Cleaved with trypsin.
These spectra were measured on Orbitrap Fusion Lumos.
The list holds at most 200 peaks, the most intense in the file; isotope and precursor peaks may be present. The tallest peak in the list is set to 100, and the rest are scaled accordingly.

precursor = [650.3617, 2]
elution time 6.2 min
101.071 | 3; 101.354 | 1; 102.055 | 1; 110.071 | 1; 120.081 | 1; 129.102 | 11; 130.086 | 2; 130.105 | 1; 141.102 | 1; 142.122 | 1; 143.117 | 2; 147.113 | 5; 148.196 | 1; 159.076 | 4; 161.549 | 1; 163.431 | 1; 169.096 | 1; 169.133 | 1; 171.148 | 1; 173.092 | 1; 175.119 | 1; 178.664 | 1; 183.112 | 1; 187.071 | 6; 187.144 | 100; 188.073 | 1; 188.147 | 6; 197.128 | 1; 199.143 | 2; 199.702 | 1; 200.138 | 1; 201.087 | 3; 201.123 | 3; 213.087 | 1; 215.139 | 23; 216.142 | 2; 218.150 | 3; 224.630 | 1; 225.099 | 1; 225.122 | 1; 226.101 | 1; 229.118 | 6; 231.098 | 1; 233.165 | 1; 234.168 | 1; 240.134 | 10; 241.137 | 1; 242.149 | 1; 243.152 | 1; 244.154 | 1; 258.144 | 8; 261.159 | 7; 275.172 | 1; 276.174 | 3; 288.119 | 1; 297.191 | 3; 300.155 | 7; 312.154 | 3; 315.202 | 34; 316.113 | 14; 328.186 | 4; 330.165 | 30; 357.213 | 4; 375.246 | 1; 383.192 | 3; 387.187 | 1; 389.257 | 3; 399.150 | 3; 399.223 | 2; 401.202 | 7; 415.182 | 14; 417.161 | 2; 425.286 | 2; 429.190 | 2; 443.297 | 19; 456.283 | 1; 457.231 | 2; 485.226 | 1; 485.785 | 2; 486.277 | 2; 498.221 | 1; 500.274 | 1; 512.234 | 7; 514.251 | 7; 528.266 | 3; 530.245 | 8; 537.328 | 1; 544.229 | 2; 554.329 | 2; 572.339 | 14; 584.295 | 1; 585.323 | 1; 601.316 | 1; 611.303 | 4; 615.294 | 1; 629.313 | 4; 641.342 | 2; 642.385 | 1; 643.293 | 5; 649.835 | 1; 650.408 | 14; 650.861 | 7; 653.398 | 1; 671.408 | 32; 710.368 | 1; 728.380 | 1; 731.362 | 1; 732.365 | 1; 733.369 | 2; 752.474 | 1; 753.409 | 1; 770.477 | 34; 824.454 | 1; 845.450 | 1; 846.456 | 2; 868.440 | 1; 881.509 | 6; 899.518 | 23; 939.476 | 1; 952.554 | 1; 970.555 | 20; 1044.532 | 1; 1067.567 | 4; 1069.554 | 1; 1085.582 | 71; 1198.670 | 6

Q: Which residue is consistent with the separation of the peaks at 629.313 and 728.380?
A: The two peaks differ by 99.067; this matches valine (V), residue mass 99.068.

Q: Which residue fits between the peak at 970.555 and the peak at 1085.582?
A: The gap amounts to 115.027; the matching residue is aspartate (D) at residue mass 115.027.

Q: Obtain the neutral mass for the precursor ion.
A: A neutral mass of 1298.709 Da follows from (m/z − 1.00728) × 2.

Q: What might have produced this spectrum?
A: TLDAEVVEKPAK (0.99)

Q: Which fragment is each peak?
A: y1 +K = 147.113; y2 +A = 218.150; y3 +P = 315.202; y4 +K = 443.297; y5 +E = 572.339; y6 +V = 671.408; y7 +V = 770.477; y8 +E = 899.518; y9 +A = 970.555; y9^2 = 485.785; y10 +D = 1085.582; y11 +L = 1198.670; b2 +TL = 215.139; b3 +D = 330.165; b4 +A = 401.202; b5 +E = 530.245; b6 +V = 629.313; b7 +V = 728.380; y1-18 = 129.102; y1-17 = 130.086; y2-18 = 200.138; y2-17 = 201.123; y3-18 = 297.191; y4-18 = 425.286; y5-18 = 554.329; y6-18 = 653.398; y8-18 = 881.509; y10-18 = 1067.567; b2-18 = 197.128; b3-18 = 312.154; b4-18 = 383.192; b5-18 = 512.234; b6-18 = 611.303; b7-18 = 710.368; a2 = 187.144; a6 = 601.316; internal-PA-28 = 141.102; internal-DA-28 = 159.076; internal-PA = 169.096; internal-VV-28 = 171.148; internal-AE-28 = 173.092; internal-DA = 187.071; internal-VV = 199.143; internal-AE = 201.087; internal-LD = 229.118; internal-EK-18 = 240.134; internal-EK = 258.144; internal-LDA = 300.155; internal-DAE = 316.113; internal-EVV = 328.186; internal-VEK = 357.213; internal-AEVV = 399.223; internal-DAEV = 415.182; internal-VVEK = 456.283; internal-EVVE = 457.231; immonium E = 102.055; y1-18+i = 130.105; internal-DA+i = 188.073; a2+i = 188.147; b2+i = 216.142; internal-EK-18+i = 241.137

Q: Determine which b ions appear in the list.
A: b2, b3, b4, b5, b6 and b7.

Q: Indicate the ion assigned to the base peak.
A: Assignment for m/z 187.144: a2, i.e. the first 2 residues (TL), charge 1+, minus CO.

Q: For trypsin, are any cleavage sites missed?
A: No missed sites.